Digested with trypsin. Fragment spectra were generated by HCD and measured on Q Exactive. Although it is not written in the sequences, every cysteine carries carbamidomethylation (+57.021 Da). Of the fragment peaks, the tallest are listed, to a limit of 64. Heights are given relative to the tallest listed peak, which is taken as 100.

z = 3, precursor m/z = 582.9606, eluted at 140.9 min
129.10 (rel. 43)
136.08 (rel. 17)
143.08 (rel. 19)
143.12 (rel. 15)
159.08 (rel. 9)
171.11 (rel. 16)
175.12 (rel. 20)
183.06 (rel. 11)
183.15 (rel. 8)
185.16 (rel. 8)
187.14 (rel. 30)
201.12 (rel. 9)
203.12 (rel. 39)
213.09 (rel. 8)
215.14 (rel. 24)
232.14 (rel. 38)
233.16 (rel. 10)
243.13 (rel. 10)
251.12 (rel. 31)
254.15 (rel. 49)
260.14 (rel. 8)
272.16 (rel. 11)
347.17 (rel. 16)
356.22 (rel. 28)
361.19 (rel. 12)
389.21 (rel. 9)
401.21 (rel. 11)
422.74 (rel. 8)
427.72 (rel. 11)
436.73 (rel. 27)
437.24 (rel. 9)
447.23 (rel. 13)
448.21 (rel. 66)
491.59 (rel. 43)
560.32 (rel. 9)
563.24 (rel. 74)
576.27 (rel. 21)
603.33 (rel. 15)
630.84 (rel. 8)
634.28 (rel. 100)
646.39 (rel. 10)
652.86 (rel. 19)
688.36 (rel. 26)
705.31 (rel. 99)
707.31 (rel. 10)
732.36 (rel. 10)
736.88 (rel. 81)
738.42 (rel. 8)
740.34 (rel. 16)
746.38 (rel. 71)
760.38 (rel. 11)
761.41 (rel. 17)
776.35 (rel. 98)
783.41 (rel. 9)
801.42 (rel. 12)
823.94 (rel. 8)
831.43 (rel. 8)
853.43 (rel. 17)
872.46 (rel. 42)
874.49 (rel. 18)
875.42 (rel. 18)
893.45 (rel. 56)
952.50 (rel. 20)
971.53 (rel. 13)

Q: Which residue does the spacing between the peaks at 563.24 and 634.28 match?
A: The residue mass of alanine (A) is 71.04, which matches the gap of 71.04.

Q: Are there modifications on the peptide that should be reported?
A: Yes, the following: deamidation on Q15.

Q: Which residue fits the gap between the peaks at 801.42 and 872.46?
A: The match is alanine (A): gap 71.04, residue mass 71.04.

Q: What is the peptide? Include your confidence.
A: MKTPLTEAVAAADSQ(+0.98)GR
Confidence: very likely

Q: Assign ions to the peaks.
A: y(6) 634.28, y(7) 705.31, y(8) 776.35, y(5) 563.24, y(4) 448.21, b(8) 872.46, y(2) 232.14, int. LT-28 187.14, b(8)^2 436.73, int. LT 215.14, y(1) 175.12, int. AA 143.08, y(9) 875.42, int. AV 171.11, int. AV-28 143.12, b(9) 971.53, b(7) 801.42, b(3) 361.19, b(7)^2 401.21, b(8)-18^2 427.72, b(7)-18 783.41, b(2) 260.14

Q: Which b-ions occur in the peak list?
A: b2, b3, b7, b8 and b9.

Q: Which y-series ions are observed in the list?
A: y1, y2, y4, y5, y6, y7, y8 and y9.

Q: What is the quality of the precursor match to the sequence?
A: The calculated m/z is 582.9612, so the error is -1.0 ppm.